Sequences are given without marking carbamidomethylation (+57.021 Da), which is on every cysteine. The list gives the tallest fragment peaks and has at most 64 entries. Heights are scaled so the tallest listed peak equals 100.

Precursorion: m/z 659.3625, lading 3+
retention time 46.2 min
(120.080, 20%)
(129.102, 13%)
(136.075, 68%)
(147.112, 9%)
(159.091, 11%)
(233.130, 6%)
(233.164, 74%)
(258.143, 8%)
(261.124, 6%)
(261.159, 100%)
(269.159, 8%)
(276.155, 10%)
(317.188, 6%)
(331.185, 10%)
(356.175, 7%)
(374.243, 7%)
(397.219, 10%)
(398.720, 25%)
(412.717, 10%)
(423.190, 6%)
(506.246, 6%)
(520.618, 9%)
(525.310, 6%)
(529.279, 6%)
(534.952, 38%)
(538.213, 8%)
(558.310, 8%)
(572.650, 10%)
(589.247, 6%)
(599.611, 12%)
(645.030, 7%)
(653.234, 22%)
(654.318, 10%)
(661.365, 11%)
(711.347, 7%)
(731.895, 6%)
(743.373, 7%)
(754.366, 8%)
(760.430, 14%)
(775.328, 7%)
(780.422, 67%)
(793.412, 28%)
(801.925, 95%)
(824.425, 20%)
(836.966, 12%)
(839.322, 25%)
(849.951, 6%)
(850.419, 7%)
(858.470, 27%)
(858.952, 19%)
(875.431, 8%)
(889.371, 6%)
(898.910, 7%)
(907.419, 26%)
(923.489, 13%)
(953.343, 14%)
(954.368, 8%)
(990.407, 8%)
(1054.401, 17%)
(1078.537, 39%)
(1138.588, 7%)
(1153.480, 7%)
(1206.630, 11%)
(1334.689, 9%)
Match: IFIPK(+43.01)QKPVQTFTEEK
Probability correct: 75%
Measured neutral mass: 1975.066 Da
Fragment matches:
147.112  y1
276.155  y2
506.246  y4
754.366  y6
1078.537  y9
1206.630  y10
1334.689  y11
801.925  y13++
534.952  y13+++
858.470  y14++
572.650  y14+++
261.159  b2
374.243  b3
129.102  y1-H2O
258.143  y2-H2O
793.412  y13-NH3++
849.951  y14-NH3++
923.489  y15-NH3++
233.164  a2
269.159  internal-PK(+43.01)
397.219  internal-PK(+43.01)Q
525.310  internal-PK(+43.01)QK
120.080  F immonium

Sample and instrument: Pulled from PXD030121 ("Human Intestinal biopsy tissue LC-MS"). Sample species: Homo sapiens. Conditions of this sample: material: colon biopsy tissue; clinical group: severe ulcerative colitis; treatment: none (no infliximab history). The proteins underwent trypsin digestion. Instrument and fragmentation method: Orbitrap Exploris 480, HCD.